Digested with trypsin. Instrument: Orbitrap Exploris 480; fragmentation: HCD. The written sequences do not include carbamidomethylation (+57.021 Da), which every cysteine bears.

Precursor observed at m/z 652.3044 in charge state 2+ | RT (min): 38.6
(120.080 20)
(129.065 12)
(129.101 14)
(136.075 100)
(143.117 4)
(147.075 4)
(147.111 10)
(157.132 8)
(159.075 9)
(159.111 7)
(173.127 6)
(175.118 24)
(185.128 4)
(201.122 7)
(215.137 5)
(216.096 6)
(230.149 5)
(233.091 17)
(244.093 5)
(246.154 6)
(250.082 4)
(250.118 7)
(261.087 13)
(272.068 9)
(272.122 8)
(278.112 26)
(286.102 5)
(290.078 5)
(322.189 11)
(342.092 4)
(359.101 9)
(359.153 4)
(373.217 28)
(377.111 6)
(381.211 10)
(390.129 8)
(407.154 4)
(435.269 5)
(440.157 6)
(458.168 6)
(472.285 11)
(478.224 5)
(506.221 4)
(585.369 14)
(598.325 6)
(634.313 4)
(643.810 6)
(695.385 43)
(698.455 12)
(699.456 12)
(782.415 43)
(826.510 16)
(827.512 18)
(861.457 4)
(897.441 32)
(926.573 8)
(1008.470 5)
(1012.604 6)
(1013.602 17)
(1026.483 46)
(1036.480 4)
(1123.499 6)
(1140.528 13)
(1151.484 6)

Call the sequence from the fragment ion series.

The precursor's neutral mass is 1302.594 Da, given m/z 652.3044 and charge 2+.

We read the y series from the C-terminus, starting from water plus a proton (19.018):
y1 175.118: +156.100 = R
y2 322.189: +147.071 = F
y3 435.269: +113.080 = L/I
y5 695.385: +260.116 = possibly L/I + M(+15.99), or P + Y
y6 782.415: +87.030 = S
y7 897.441: +115.026 = D
y8 1026.483: +129.042 = E
y9 1140.528: +114.045 = N
The last y ion falls 163.07 short of MH+, which corresponds to Y

b ladder, starting at 1.007 for a proton, read from the N-terminus:
b2 278.112: +277.105 = possibly N + Y
b3 407.154: +129.042 = E

Putting the steps together: YNEDS[gap 260.116]LFR. This is not a full sequence. Mass does not tell L from I, so L stands for either.

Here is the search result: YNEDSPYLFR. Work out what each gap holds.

PY accounts for the 260.116 gap (calc. 260.116).
Its calculated mass is 1302.588 Da, and the precursor gives 1302.594.

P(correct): 99%
Fragment assignments:
- 120.08: Imm-F
- 136.08: Imm-Y
- 175.12: y(1)+
- 216.10: int. NE-CO
- 244.09: int. NE
- 250.12: a(2)+
- 261.09: b(2)-NH3+
- 278.11: b(2)+
- 322.19: y(2)+
- 390.13: b(3)-NH3+
- 407.15: b(3)+
- 435.27: y(3)+
- 695.39: y(5)+
- 782.42: y(6)+
- 897.44: y(7)+
- 1008.47: y(8)-H2O+
- 1026.48: y(8)+
- 1123.50: y(9)-NH3+
- 1140.53: y(9)+